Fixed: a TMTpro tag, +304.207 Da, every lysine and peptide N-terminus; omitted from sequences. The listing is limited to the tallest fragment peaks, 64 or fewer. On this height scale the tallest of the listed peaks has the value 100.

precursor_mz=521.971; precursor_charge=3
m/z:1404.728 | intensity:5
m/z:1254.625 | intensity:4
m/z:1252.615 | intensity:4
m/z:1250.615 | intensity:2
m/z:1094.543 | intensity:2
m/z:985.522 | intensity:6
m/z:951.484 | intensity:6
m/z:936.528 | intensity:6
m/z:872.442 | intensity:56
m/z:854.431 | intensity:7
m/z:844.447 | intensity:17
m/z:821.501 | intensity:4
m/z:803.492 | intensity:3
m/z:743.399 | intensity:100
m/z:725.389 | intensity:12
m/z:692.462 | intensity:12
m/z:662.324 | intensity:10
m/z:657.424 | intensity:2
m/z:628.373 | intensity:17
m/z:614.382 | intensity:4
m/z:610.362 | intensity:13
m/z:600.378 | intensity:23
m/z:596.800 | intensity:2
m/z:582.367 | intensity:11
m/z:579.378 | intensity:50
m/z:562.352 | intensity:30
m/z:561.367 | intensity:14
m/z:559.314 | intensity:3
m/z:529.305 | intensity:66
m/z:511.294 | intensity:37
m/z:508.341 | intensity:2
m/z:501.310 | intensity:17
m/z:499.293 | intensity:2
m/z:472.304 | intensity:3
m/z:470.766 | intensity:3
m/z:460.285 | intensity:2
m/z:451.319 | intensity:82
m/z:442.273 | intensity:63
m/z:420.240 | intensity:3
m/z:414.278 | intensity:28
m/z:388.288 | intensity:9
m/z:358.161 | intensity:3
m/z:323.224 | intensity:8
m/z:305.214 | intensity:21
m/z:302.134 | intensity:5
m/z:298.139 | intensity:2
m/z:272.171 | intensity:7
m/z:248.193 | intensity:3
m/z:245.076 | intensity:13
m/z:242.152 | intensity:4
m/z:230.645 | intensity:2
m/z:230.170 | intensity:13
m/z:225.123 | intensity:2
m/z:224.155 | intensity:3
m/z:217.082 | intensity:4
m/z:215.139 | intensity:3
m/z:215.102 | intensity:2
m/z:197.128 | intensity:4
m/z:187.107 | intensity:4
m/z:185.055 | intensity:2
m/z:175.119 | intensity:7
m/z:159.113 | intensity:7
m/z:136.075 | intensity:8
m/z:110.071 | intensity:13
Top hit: HSVDELQK
Probability: 0.99
PTMs: only the fixed ones | Molecular formula: C56[13C]14H116N14[15N]4O21 | Calculated mass: 1562.8914 Da | Share of listed intensity explained: 83% | Bonds covered: 7 of 7 | From protein: Shootin-1 (Shtn1, Q8K2Q9) | Residues: 336-343 | Taxon: Mus musculus | Neutral mass: 1562.891 Da | Stretches of unproven order: none
Ion assignments:
m/z:1404.728 | intensity:5 | ann:?
m/z:1254.625 | intensity:4 | ann:?
m/z:1252.615 | intensity:4 | ann:?
m/z:1250.615 | intensity:2 | ann:?
m/z:1094.543 | intensity:2 | ann:?
m/z:985.522 | intensity:6 | ann:b6
m/z:951.484 | intensity:6 | ann:?
m/z:936.528 | intensity:6 | ann:y5
m/z:872.442 | intensity:56 | ann:b5
m/z:854.431 | intensity:7 | ann:b5-H2O
m/z:844.447 | intensity:17 | ann:a5
m/z:821.501 | intensity:4 | ann:y4
m/z:803.492 | intensity:3 | ann:y4-H2O
m/z:743.399 | intensity:100 | ann:b4
m/z:725.389 | intensity:12 | ann:b4-H2O
m/z:692.462 | intensity:12 | ann:y3
m/z:662.324 | intensity:10 | ann:?
m/z:657.424 | intensity:2 | ann:?
m/z:628.373 | intensity:17 | ann:b3
m/z:614.382 | intensity:4 | ann:?
m/z:610.362 | intensity:13 | ann:b3-H2O
m/z:600.378 | intensity:23 | ann:a3
m/z:596.800 | intensity:2 | ann:?
m/z:582.367 | intensity:11 | ann:?
m/z:579.378 | intensity:50 | ann:y2
m/z:562.352 | intensity:30 | ann:y2-NH3
m/z:561.367 | intensity:14 | ann:y2-H2O
m/z:559.314 | intensity:3 | ann:?
m/z:529.305 | intensity:66 | ann:b2
m/z:511.294 | intensity:37 | ann:b2-H2O
m/z:508.341 | intensity:2 | ann:?
m/z:501.310 | intensity:17 | ann:a2
m/z:499.293 | intensity:2 | ann:?
m/z:472.304 | intensity:3 | ann:?
m/z:470.766 | intensity:3 | ann:?
m/z:460.285 | intensity:2 | ann:?
m/z:451.319 | intensity:82 | ann:y1
m/z:442.273 | intensity:63 | ann:b1
m/z:420.240 | intensity:3 | ann:?
m/z:414.278 | intensity:28 | ann:a1
m/z:388.288 | intensity:9 | ann:?
m/z:358.161 | intensity:3 | ann:internal-DEL
m/z:323.224 | intensity:8 | ann:?
m/z:305.214 | intensity:21 | ann:intact tag
m/z:302.134 | intensity:5 | ann:internal-SVD
m/z:298.139 | intensity:2 | ann:?
m/z:272.171 | intensity:7 | ann:?
m/z:248.193 | intensity:3 | ann:?
m/z:245.076 | intensity:13 | ann:internal-DE
m/z:242.152 | intensity:4 | ann:?
m/z:230.645 | intensity:2 | ann:?
m/z:230.170 | intensity:13 | ann:?
m/z:225.123 | intensity:2 | ann:?
m/z:224.155 | intensity:3 | ann:?
m/z:217.082 | intensity:4 | ann:internal-DE-CO
m/z:215.139 | intensity:3 | ann:?
m/z:215.102 | intensity:2 | ann:internal-VD
m/z:197.128 | intensity:4 | ann:?
m/z:187.107 | intensity:4 | ann:internal-SV
m/z:185.055 | intensity:2 | ann:?
m/z:175.119 | intensity:7 | ann:?
m/z:159.113 | intensity:7 | ann:internal-SV-CO
m/z:136.075 | intensity:8 | ann:?
m/z:110.071 | intensity:13 | ann:imm(H)

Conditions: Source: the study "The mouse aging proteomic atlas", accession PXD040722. The sample derives from Mus musculus. Enzyme: trypsin. MS instrument: Orbitrap Fusion Lumos.